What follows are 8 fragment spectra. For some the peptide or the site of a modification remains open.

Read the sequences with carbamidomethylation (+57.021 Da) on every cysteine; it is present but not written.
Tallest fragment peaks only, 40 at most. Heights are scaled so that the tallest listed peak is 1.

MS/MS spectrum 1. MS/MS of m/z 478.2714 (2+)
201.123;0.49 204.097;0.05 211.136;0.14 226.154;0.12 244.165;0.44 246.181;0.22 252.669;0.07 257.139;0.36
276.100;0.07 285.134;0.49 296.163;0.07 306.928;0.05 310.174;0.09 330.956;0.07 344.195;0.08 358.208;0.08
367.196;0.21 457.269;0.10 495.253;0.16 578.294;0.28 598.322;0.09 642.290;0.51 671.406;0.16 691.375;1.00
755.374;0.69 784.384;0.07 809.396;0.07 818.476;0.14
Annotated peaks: 244.165 y2 +PK, 358.208 y3 +N, 671.406 y6 +TIV, 818.476 y7 +F, 285.134 b2 +HF, 226.154 y2-H2O, 257.139 a2
First choice: HFTIVNPK, good, 90%
Mods: none | Backbone bonds with an ion: 4 of 7 | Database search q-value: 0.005

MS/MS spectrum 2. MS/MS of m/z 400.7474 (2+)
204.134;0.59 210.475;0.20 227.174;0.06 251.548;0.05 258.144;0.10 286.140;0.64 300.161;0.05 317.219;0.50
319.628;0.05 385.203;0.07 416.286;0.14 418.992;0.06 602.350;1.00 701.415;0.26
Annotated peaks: 204.134 y2 +GK, 317.219 y3 +L, 416.286 y4 +V, 602.350 y6 +GE, 701.415 y7 +V, 385.203 b4, 286.140 internal VGE
First choice: VVGEVLGK, good, 90%
Mods: none | Backbone bonds with an ion: 5 of 7 | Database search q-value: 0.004

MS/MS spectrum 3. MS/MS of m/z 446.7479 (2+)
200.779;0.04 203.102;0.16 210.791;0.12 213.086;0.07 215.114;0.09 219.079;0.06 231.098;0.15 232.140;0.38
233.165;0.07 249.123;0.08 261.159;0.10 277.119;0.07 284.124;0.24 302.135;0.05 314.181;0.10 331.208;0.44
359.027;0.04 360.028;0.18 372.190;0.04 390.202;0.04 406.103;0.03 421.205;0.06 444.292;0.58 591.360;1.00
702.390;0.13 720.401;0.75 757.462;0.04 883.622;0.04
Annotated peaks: none made
First choice: unknown

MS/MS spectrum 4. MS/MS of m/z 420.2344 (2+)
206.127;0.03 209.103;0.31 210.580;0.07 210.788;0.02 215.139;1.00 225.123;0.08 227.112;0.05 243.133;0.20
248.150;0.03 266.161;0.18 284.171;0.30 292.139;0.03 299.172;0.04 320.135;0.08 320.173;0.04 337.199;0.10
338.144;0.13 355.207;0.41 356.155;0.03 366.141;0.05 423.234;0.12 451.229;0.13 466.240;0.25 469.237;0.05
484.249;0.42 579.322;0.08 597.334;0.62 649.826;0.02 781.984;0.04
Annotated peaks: 284.171 y2 +HK, 355.207 y3 +A, 484.249 y4 +E, 597.334 y5 +L, 299.172 y5 2+, 243.133 b2 +EI, 266.161 y2-H2O, 337.199 y3-H2O, 466.240 y4-H2O, 579.322 y5-H2O, 225.123 b2-H2O, 215.139 a2, 209.103 internal AH, 320.135 internal EAH-H2O, 338.144 internal EAH, 451.229 internal LEAH
First choice: EILEAHK, fair, 80%; else other, speculative, 20%

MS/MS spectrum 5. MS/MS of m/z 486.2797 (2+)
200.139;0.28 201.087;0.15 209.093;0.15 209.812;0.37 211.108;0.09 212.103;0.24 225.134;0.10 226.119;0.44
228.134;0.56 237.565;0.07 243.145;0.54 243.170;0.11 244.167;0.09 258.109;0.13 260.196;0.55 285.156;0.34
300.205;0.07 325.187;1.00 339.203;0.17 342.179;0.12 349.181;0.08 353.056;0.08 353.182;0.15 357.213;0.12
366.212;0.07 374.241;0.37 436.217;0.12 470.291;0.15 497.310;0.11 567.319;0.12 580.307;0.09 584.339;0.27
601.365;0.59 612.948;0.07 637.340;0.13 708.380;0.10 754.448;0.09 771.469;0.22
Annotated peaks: 260.196 y2 +KL, 374.241 y3 +N, 244.167 y4 2+ +L, 601.365 y5 +N, 771.469 y7 +GI, 201.087 b2 +EA, 258.109 b3 +G, 243.170 y2-NH3, 357.213 y3-NH3, 470.291 y4-NH3, 584.339 y5-NH3, 754.448 y7-NH3, 353.182 b4-H2O, 580.307 b6-H2O, 285.156 internal GIN, 342.179 internal NLN
First choice: EAGINLNKL, good, 95%
Mods: none | Backbone bonds with an ion: 6 of 8 | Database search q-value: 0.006

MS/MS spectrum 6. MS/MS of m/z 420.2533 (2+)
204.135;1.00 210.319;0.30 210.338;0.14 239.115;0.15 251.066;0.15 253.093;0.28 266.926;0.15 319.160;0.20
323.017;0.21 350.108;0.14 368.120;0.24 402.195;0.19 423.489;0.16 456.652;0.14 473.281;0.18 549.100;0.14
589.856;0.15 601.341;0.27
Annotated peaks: none made
First choice: unassigned

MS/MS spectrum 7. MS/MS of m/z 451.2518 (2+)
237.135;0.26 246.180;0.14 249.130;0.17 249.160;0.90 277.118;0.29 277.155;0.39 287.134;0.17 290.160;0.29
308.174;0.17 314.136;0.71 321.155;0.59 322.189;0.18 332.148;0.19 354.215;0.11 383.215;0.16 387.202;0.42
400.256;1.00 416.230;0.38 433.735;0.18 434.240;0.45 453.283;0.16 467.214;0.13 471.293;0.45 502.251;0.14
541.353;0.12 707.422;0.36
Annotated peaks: 246.180 y2 +VK, 400.256 y4 +PG, 471.293 y5 +A, 707.422 y7 +HV, 354.215 y7 2+, 332.148 b3 +GHH, 502.251 b5 +VA, 314.136 b3-H2O, 308.174 internal HVA
First choice: GHHVAPGVK, fair, 70%; else other, speculative, 30%

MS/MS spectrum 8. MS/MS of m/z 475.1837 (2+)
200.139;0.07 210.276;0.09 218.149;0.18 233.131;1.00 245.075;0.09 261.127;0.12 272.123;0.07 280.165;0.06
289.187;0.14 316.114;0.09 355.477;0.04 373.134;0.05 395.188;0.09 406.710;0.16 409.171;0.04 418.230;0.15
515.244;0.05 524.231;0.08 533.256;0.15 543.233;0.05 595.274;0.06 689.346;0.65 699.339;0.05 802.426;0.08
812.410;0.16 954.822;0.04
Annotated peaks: none made
First choice: unidentified

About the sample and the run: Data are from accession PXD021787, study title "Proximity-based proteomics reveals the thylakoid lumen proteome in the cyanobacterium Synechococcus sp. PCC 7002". Species in the dataset: Synechococcus sp. and Picosynechococcus sp. PCC 7002. In vivo biotin-phenol/H2O2 labelling, bead-beating lysis in RIPA buffer, streptavidin bead enrichment, on-bead trypsin digestion, STAGE-tip desalting; nanoLC on BEH C18 with a 160 min gradient, Q Exactive HF-X top-12 DDA; MaxQuant LFQ. Sample details: strain: PCC 7002; material: cells; medium: A+ medium, 37 °C, continuous light; treatment: biotin-phenol 2.5 mM 30 min then H2O2 10 mM 1 min (APEX2 labelling); extract: streptavidin enrichment of biotinylated proteins, on-bead trypsin digest. Proteins were subjected to digestion with trypsin. Instrument | Q Exactive HF-X. The peak lists were processed by MaxQuant, which moves fragments of known charge to their 1+ m/z.